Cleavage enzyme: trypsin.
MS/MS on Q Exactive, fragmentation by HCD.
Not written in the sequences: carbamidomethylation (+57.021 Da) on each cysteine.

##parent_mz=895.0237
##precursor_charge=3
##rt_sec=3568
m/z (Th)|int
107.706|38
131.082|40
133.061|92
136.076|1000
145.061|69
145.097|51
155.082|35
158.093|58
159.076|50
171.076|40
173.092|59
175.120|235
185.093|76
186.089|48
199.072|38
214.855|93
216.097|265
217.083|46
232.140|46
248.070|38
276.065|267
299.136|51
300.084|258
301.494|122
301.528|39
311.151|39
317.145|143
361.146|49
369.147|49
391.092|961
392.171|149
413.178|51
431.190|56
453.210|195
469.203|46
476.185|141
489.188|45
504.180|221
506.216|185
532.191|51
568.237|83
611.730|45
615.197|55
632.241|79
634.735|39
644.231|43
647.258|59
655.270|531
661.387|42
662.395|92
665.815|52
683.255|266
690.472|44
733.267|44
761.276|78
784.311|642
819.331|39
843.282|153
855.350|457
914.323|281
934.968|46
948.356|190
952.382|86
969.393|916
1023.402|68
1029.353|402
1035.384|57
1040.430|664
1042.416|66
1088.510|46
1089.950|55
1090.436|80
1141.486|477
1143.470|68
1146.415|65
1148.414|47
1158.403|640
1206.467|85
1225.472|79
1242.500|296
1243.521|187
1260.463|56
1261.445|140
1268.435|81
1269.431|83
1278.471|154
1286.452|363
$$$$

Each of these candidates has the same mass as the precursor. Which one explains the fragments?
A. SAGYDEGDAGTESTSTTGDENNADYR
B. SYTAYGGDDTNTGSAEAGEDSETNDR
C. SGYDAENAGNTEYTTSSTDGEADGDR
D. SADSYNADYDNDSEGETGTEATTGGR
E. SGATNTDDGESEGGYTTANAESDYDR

Answer E: SGATNTDDGESEGGYTTANAESDYDR. Matching b and y ions: 4 for A, 2 for B, 2 for C, 4 for D and 17 for E.

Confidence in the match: confident, 99%
Assignments: 175.120 -> y1 +R | 453.210 -> y3 +YD | 568.237 -> y4 +D | 655.270 -> y5 +S | 784.311 -> y6 +E | 855.350 -> y7 +A | 969.393 -> y8 +N | 1040.430 -> y9 +A | 1141.486 -> y10 +T | 145.061 -> b2 +SG | 216.097 -> b3 +A | 317.145 -> b4 +T | 431.190 -> b5 +N | 647.258 -> b7 +TD | 948.356 -> b10 +DGE | 1035.384 -> b11 +S | 1278.471 -> b14 +EGG | 158.093 -> y1-NH3 | 1023.402 -> y9-NH3 | 1225.472 -> y23-H2O++ | 299.136 -> b4-H2O | 413.178 -> b5-H2O | 1146.415 -> b12-H2O | 1260.463 -> b14-H2O | 1261.445 -> b14-NH3 | 145.097 -> internal AT-CO | 155.082 -> internal AT-H2O | 173.092 -> internal AT | 186.089 -> internal AN | 199.072 -> internal TD-H2O | 217.083 -> internal TD | 136.076 -> immonium Y